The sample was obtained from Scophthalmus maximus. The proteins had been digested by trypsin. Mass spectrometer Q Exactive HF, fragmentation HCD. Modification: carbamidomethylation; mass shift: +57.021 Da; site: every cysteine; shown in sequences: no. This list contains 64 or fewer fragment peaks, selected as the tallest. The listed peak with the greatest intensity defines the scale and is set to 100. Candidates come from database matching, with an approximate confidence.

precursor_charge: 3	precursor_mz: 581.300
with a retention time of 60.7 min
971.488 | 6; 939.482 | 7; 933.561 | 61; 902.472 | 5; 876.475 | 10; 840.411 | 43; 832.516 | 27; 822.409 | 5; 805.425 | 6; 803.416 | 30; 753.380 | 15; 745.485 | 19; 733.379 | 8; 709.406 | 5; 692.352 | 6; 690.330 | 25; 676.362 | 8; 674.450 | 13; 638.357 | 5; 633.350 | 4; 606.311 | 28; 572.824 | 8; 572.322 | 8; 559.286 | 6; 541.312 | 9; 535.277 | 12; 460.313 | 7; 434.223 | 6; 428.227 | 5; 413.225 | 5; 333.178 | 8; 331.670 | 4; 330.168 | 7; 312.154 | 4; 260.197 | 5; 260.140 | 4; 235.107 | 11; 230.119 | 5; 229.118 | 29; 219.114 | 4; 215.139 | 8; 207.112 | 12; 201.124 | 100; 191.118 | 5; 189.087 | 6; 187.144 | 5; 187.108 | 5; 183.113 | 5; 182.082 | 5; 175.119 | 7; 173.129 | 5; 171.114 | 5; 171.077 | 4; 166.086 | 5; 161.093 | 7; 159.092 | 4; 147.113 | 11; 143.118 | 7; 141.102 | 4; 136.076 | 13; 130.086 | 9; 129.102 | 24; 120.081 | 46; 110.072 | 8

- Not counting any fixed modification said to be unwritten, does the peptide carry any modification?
  No, there is none to report.

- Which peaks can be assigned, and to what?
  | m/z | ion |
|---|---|
| 147.113 | y1 |
| 333.178 | y3 |
| 434.223 | y4 |
| 535.277 | y5 |
| 606.311 | y6 |
| 753.380 | y7 |
| 840.411 | y8 |
| 939.482 | y9 |
| 559.286 | b5 |
| 690.330 | b6 |
| 803.416 | b7 |
| 129.102 | y1-H2O |
| 130.086 | y1-NH3 |
| 822.409 | y8-H2O |
| 805.425 | y15-NH3²⁺ |
| 235.107 | a2 |
| 413.225 | internal PAML |
| 120.081 | imm F |

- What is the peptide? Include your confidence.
  1. DFKPAMLVSFATTGEK	99%
Looks chimeric with: DITSATLSILK (2+), giving b2 229.118, y2 260.197, b3 330.168, y4 460.313, y6 674.450, y7 745.485, y8 832.516, y9 933.561